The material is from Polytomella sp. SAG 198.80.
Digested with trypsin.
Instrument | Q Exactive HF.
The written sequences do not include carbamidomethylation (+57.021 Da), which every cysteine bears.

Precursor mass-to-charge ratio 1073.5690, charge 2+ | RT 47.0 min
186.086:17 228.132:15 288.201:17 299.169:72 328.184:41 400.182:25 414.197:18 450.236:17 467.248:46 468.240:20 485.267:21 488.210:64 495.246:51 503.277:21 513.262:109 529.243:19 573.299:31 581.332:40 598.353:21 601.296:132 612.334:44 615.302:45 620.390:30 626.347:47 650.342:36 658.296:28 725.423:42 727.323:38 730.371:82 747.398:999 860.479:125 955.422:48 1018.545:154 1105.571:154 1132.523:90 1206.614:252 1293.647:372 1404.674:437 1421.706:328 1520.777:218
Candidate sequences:
1) IGQVDLVQSTSSALPFENLK, probability 0.99
Calculated mass: 2145.1317 Da; Precursor mass error: -3.9 ppm; Matched intensity: 84%; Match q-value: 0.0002; Protein: Anaphase-promoting complex subunit 4 WD40 domain-containing protein (PPAR00522_LOCUS13987, A0A7S0V747)
Ions assigned: y6 747.40; y13-NH3 1404.67; y12 1293.65; y13 1421.71; y11 1206.61; y14 1520.78; y9 1018.55; y10 1105.57; y7 860.48; b5 513.26; y6-NH3 730.37; b3 299.17; internal-PFEN 488.21; b5-H2O 495.25; b6 626.35; b7 725.42; internal-VDL 328.18; y5 650.34; a6 598.35; y4 503.28; y4-H2O 485.27; internal-GQ 186.09; internal-QV 228.13